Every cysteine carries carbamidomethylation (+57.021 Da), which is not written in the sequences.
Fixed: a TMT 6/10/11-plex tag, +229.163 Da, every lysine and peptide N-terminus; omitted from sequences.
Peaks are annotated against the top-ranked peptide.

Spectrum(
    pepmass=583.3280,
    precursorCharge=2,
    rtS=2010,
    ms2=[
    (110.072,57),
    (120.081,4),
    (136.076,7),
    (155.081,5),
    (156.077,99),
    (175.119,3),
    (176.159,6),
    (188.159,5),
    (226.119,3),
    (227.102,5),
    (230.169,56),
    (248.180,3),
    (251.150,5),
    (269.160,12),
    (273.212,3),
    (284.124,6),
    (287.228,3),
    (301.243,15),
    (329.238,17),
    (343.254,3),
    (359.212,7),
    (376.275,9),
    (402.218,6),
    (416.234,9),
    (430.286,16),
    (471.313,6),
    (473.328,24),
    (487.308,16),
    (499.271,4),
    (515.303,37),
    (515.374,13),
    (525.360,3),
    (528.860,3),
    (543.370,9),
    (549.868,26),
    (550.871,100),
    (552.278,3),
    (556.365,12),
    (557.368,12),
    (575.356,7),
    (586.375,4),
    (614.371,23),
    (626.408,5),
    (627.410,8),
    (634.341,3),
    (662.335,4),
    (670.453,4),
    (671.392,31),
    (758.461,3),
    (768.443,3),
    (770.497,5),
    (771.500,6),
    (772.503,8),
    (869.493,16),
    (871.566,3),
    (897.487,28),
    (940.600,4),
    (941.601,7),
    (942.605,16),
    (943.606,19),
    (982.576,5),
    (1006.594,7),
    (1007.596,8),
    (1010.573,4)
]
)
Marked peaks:
110.072: imm. H
156.077: y1
230.169: intact tag
251.150: y2-18
269.160: y2
284.124: GPE internal
359.212: b1
416.234: b2
487.308: a3
515.303: b3
552.278: y5
586.375: a4
614.371: b4
671.392: b5
768.443: b6
869.493: a7
897.487: b7
982.576: a8
1010.573: b8
Sequence: EGVVGPELH 90%
Modifications: only the fixed ones; Elemental formula: C49[13C]4H85N12[15N]O16; Theoretical neutral mass: 1164.6342 Da; Precursor error: +6.2 ppm; Explained intensity: 49%; Backbone bonds with an ion: 8 of 8; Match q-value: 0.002; Protein's organism: Homo sapiens; Residues whose order the peaks leave open: none

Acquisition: The analysed material came from Homo sapiens. The study asks what the histone methyltransferase KMT9 does in lung cancer cells. A549 lung adenocarcinoma cells were transfected with control siRNA or siRNA against KMT9alpha (4 replicates each), and proteomes were compared by TMT multiplexing alongside RNA-Seq and functional assays. Experimental condition: strain: A549; material: cells; time: 3 days after transfection; medium: DMEM with 10% fetal calf serum; mixed conditions: siControl and siKMT9alpha knock-down, 4 replicates each. Cleaved with trypsin. Recorded with HCD fragmentation (instrument: Q Exactive).